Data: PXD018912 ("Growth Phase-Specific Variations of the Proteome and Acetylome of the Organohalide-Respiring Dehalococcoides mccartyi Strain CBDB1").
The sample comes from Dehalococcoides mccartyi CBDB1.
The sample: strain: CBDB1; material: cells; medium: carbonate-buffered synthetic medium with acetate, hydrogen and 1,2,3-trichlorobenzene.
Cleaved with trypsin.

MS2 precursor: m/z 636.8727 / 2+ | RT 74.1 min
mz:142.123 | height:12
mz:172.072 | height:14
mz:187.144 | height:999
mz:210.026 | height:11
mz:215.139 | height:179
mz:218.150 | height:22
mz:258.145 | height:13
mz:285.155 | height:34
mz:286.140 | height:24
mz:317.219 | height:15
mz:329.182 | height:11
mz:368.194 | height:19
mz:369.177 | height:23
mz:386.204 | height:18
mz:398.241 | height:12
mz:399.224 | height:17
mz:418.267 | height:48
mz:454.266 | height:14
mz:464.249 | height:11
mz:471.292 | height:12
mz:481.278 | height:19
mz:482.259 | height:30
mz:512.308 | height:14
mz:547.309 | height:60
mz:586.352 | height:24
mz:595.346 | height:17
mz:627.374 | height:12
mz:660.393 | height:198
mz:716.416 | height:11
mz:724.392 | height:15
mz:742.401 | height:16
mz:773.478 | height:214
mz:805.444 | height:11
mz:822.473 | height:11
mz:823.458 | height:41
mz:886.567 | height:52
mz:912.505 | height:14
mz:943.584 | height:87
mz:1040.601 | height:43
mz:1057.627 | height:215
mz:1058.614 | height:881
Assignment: TIN(+0.98)GLIIETVAK
Chance of being right: 70%
Competing matches: TINGLIIETVAK picked at isotope +1 [25%]
Neutral mass: 1271.731 Da
Fragment matches, assuming the first: 187.144 = a2; 215.139 = b2; 218.150 = y2; 286.140 = internal IN(+0.98)G; 317.219 = y3; 369.177 = b4-H2O; 399.224 = internal IN(+0.98)GL; 418.267 = y4; 482.259 = b5-H2O; 547.309 = y5; 586.352 = y11++; 595.346 = b6-H2O; 660.393 = y6; 773.478 = y7; 886.567 = y8; 943.584 = y9; 1040.601 = y10-H2O; 1058.614 = y10